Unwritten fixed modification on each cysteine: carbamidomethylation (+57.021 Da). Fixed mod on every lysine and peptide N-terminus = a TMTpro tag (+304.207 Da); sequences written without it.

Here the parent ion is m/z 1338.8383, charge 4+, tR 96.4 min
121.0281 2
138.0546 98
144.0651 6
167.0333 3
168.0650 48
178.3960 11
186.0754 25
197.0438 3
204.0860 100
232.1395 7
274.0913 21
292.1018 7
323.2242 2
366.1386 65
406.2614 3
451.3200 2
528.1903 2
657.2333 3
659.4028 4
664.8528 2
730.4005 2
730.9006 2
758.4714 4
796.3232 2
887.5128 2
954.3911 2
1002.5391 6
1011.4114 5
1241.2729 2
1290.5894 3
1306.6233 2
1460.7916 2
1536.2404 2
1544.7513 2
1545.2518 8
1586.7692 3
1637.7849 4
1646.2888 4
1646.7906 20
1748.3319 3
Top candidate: TGPVVEDSGSLLLEYVN[+2262.8143]GSACTTSDGR via the M+1 peak - strong
Mods: an N-glycan of composition HexNAc5Hex5Fuc1NeuAc1 on N17 | Chemical formula: C210[13C]7H353N39[15N]2O111S | Monoisotopic mass: 5350.3134 Da | Cleavages seen: 9 of 26 | Protein: Cation-independent mannose-6-phosphate receptor (IGF2R, P11717) | Protein's organism: Homo sapiens | Precursor neutral mass: 5351.324 Da (M+1 peak)
Labelled peaks: 232.1395 -> y2 | 796.3232 -> y7 | 954.3911 -> y9 | 1011.4114 -> y10 | 406.2614 -> b1 | 659.4028 -> b4 | 758.4714 -> b5 | 887.5128 -> b6 | 1002.5391 -> b7 | 138.0546 -> oxonium HexNAc fragment | 144.0651 -> oxonium HexNAc fragment | 168.0650 -> oxonium HexNAc-2H2O | 186.0754 -> oxonium HexNAc-H2O | 204.0860 -> oxonium HexNAc | 274.0913 -> oxonium NeuAc-H2O | 292.1018 -> oxonium NeuAc | 366.1386 -> oxonium HexHexNAc | 528.1903 -> oxonium Hex2HexNAc | 657.2333 -> oxonium HexHexNAcNeuAc | 1544.7513 -> Y0++ | 1646.2888 -> Y1++ | 1545.2518 -> Y0++ M+1 | 1646.7906 -> Y1++ M+1

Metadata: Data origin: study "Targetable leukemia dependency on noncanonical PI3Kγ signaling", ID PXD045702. The sample material stems from Homo sapiens. Sample conditions: extract: phosphopeptide enrichment (Fe-NTA). The peptides result from digestion with trypsin. Mass spectrometer: Orbitrap Fusion Lumos. Fragmentation method: HCD.